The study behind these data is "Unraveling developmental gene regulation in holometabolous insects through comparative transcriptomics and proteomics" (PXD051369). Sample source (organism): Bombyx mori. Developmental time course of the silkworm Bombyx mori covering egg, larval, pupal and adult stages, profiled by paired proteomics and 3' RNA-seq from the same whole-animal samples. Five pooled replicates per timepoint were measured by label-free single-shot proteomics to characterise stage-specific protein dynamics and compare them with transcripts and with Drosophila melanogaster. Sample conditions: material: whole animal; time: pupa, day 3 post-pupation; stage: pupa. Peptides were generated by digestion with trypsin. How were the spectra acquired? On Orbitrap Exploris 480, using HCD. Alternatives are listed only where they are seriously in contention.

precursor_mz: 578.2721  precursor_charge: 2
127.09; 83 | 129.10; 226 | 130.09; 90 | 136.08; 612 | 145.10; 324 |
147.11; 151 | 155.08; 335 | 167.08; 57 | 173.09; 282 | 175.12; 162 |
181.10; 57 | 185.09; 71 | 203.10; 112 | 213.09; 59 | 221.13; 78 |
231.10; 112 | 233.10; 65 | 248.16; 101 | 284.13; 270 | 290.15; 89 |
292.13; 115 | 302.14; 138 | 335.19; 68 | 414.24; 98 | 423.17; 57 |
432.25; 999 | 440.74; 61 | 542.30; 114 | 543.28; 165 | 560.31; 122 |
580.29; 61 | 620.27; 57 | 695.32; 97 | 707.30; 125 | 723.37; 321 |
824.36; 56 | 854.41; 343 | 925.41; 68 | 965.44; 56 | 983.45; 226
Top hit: ATEMYQPSTK
Estimated probability: 99%
Mods: none | Molecular formula: C49H78N12O18S | Monoisotopic mass: 1154.5278 Da | Error: +1.6 ppm | Explained intensity: 84% | From protein: Dipeptidyl peptidase 3 (101739960, A0A8R1WH64) | Residues: 593-602 | Protein's organism: Bombyx mori
Peak identities:
129.10: y1-H2O
130.09: y1-NH3
136.08: imm. Y
145.10: a2
147.11: y1
155.08: b2-H2O
167.08: internal-PS-H2O
173.09: b2
185.09: internal-PS
203.10: internal-TE-CO
213.09: internal-TE-H2O
231.10: internal-TE
248.16: y2
284.13: b3-H2O
292.13: internal-YQ
302.14: b3
335.19: y3
414.24: y4-H2O
423.17: internal-MYQ
432.25: y4
542.30: y5-H2O
543.28: y5-NH3
560.31: y5
723.37: y6
854.41: y7
965.44: y8-H2O
983.45: y8